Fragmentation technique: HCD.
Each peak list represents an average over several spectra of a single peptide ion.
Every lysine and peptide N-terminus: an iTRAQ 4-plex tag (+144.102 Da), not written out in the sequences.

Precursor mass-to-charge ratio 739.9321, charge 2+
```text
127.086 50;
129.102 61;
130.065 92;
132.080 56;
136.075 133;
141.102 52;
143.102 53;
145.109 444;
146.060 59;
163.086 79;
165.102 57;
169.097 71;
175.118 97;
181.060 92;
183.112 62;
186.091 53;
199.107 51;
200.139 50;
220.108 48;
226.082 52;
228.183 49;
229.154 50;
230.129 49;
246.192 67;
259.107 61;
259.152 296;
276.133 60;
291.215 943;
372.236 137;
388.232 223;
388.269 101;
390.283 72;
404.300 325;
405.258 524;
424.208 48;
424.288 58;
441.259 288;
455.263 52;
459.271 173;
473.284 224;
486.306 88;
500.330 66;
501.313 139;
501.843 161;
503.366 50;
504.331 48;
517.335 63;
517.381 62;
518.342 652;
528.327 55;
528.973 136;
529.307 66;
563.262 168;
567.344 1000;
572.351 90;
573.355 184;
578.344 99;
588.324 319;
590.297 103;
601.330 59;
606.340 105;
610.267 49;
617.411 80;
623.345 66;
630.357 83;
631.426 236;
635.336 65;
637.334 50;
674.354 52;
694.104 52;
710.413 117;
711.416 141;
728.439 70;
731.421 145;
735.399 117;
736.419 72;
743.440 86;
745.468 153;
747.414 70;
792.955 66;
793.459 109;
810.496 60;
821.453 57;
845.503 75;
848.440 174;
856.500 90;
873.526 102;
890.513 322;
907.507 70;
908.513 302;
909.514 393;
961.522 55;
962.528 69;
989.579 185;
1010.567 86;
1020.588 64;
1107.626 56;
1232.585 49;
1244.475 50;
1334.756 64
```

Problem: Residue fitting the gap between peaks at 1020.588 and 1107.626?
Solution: With a residue mass of 87.032, serine (S) matches the gap of 87.038.

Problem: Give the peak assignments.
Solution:
291.215 → y(1)
405.258 → y(2)
518.342 → y(3)
631.426 → y(4)
745.468 → y(5)
873.526 → y(6)
1020.588 → y(7)
1107.626 → y(8)
259.152 → b(1)
372.236 → b(2)
459.271 → b(3)
606.340 → b(4)
848.440 → b(6)
961.522 → b(7)
388.232 → y(2)-NH3
500.330 → y(3)-H2O
501.313 → y(3)-NH3
728.439 → y(5)-NH3
856.500 → y(6)-NH3
441.259 → b(3)-H2O
588.324 → b(4)-H2O
578.344 → a(4)
731.421 → precursor-NH3²⁺
455.263 → internal NILN
145.109 → intact tag

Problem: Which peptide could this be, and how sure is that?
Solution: NISFQNILNK (firm, 99%)

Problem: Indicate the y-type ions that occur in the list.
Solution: y1, y2, y3, y4, y5, y6, y7 and y8.

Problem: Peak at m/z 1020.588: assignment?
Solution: The peak at m/z 1020.588 comes from y(7), that is, the last 7 residues (FQNILNK), charge 1+.